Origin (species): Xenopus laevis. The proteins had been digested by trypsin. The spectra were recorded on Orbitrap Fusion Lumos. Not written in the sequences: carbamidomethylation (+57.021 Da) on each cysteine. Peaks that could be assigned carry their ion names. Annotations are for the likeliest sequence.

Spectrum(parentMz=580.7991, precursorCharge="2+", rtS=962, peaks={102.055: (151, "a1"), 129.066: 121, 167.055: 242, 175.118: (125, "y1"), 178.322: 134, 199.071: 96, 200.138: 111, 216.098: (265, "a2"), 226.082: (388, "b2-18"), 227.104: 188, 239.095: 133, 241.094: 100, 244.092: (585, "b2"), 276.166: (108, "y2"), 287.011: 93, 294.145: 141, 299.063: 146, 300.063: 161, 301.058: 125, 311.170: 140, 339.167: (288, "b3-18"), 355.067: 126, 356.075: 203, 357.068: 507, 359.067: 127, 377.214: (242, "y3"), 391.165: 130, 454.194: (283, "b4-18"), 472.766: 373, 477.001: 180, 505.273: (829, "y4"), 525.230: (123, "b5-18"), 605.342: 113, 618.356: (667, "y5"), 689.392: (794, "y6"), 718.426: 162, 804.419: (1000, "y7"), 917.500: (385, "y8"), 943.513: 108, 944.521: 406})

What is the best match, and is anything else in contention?
ENLDAIQTTR (99%)